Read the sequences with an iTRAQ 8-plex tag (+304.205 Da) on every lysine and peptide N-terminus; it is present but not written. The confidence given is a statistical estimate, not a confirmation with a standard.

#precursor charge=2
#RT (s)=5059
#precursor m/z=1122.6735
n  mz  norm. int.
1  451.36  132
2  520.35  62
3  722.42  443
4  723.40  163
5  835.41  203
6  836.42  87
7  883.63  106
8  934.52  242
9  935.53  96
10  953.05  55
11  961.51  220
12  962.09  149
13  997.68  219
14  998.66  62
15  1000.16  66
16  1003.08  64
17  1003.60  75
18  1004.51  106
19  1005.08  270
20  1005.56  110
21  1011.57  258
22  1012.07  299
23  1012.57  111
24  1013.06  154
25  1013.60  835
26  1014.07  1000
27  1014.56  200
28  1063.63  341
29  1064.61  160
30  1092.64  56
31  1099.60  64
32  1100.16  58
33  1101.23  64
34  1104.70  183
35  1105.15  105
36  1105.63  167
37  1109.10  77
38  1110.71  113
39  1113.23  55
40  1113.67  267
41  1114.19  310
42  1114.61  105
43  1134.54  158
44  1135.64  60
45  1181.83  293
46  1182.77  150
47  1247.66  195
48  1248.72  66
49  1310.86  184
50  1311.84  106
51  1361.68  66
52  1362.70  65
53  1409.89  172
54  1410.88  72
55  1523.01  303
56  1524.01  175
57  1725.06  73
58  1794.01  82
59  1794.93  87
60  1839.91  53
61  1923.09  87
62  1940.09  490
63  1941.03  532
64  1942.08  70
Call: TNSDIVEALNKK, 99%
PTMs: only the fixed ones
Explained intensity: 44%
Bond coverage: 9 of 11
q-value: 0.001
Precursor neutral mass: 2243.332 Da
Stretches of unproven order: T1-N2, S3-D4
Matched peaks:
* 451.36 = y1
* 883.63 = y2
* 997.68 = y3
* 1110.71 = y4
* 1181.83 = y5
* 1310.86 = y6
* 1409.89 = y7
* 1523.01 = y8
* 1725.06 = y10
* 520.35 = b2
* 722.42 = b4
* 835.41 = b5
* 934.52 = b6
* 1063.63 = b7
* 1134.54 = b8
* 1247.66 = b9
* 1361.68 = b10
* 1794.01 = b11
* 1092.64 = y4-H2O
* 1113.67 = p-H2O 2+
* 723.40 = b4 isotope
* 836.42 = b5 isotope
* 935.53 = b6 isotope
* 998.66 = y3 isotope
* 1064.61 = b7 isotope
* 1135.64 = b8 isotope
* 1182.77 = y5 isotope
* 1248.72 = b9 isotope
* 1311.84 = y6 isotope
* 1362.70 = b10 isotope
* 1410.88 = y7 isotope
* 1524.01 = y8 isotope
* 1794.93 = b11 isotope

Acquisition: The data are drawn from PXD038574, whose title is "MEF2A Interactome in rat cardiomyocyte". The sample was taken from Rattus norvegicus. Cleavage enzyme: trypsin. The fragmentation method was CID, and the measurements were made on Orbitrap Fusion. Low-resolution MS/MS; allow 0.5 m/z on fragment masses.